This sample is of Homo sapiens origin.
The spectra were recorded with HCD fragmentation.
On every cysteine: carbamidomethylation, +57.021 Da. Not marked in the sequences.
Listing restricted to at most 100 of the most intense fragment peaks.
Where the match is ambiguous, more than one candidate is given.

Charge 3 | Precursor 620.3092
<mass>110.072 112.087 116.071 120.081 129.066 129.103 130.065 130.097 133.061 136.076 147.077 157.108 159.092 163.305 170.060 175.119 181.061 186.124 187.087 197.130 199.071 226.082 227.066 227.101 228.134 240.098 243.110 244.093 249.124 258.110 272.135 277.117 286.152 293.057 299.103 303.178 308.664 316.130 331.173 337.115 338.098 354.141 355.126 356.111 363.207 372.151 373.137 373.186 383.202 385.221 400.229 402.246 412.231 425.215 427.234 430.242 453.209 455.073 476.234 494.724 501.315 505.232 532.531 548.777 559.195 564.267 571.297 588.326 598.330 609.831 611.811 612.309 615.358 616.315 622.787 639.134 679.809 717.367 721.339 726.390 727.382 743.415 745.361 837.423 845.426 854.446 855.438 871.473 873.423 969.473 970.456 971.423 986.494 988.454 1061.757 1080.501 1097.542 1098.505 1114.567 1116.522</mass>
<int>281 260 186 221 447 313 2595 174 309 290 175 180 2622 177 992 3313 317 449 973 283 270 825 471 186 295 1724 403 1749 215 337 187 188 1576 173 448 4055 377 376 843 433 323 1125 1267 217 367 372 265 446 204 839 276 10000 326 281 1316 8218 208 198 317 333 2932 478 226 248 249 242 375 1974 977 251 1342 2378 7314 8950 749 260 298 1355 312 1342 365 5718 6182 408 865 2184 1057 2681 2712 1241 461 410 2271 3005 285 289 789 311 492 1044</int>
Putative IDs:
1. RSSVWEQDQQNVVQR [99%]
Modified residues: none | Chemical formula: C77H123N27O27 | Mass error: -1.3 ppm | Explained intensity: 78% | Bonds covered: 12 of 14 | Source protein: Perilipin-5 (PLIN5, Q00G26) | Position in protein: 11-25 | Taxon: Homo sapiens
Assignments: imm. R-NH3 = 112.087; y1-H2O = 157.108; imm. W = 159.092; y1 = 175.119; int VQ = 228.134; int EQ-H2O = 240.098; int QN = 243.110; int QD = 244.093; int EQ = 258.110; y2-NH3 = 286.152; y2 = 303.178; b5++ = 308.664; int WE = 316.130; b3 = 331.173; int EQD-H2O = 355.126; int QDQ = 372.151; int EQD = 373.137; b6++ = 373.186; y3-NH3 = 385.221; y3 = 402.246; b4-H2O = 412.231; b4 = 430.242; b8++ = 494.724; y4 = 501.315; y9-H2O++ = 548.777; a5 = 588.326; y5-NH3 = 598.330; y5 = 615.358; b5 = 616.315; b10++ = 622.787; b11++ = 679.809; a6 = 717.367; y6-NH3 = 726.390; y6 = 743.415; b6 = 745.361; a7 = 845.426; y7-NH3 = 854.446; y7 = 871.473; b7 = 873.423; y8-NH3 = 969.473; b8-NH3 = 971.423; y8 = 986.494; b8 = 988.454; y9-NH3 = 1097.542; b9-H2O = 1098.505; y9 = 1114.567